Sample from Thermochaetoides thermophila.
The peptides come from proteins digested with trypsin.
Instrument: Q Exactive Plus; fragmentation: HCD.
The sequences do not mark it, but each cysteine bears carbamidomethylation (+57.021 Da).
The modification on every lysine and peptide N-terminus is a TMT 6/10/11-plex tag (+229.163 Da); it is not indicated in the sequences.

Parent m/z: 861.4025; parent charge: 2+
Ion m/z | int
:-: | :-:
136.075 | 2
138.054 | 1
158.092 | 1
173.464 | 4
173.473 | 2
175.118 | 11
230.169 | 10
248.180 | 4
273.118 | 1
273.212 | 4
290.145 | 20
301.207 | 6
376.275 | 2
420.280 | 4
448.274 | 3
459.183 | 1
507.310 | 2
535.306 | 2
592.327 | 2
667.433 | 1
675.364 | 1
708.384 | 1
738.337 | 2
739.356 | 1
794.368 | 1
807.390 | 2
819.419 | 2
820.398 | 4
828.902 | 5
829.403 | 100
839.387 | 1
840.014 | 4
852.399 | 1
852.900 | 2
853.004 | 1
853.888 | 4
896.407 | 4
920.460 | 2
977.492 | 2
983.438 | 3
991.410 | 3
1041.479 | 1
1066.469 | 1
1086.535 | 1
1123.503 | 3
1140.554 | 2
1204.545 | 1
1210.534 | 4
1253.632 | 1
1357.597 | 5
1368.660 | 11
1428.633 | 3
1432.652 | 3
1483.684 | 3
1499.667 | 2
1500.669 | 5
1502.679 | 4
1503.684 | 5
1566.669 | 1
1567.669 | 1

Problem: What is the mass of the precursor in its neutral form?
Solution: It comes to 1720.790 Da, via (m/z − 1.00728) × 2.

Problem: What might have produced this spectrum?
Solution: AFSGM(ox)SGTGYLDDR (near certain, 99%)

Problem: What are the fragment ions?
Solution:
175.118 y1
290.145 y2
738.337 y6
839.387 y7
896.407 y8
983.438 y9
301.207 b1
448.274 b2
535.306 b3
592.327 b4
739.356 b5
1041.479 b9
1204.545 b10
1432.652 b12
158.092 y1-NH3
273.118 y2-NH3
1066.469 y10-CH4SO
1123.503 y11-CH4SO
1210.534 y12-CH4SO
1357.597 y13-CH4SO
675.364 b5-CH4SO
819.419 b7-CH4SO
920.460 b8-CH4SO
977.492 b9-CH4SO
1140.554 b10-CH4SO
1253.632 b11-CH4SO
1368.660 b12-CH4SO
1483.684 b13-CH4SO
273.212 a1
420.280 a2
507.310 a3
829.403 prec-CH4SO++
852.399 prec-H2O++
136.075 imm. Y
230.169 cleaved tag
852.900 prec-H2O++ iso1

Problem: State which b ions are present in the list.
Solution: b1, b2, b3, b4, b5, b9, b10 and b12.

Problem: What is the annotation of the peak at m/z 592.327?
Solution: The ion observed at m/z 592.327 is b4. It represents the first 4 residues (AFSG), charge 1+.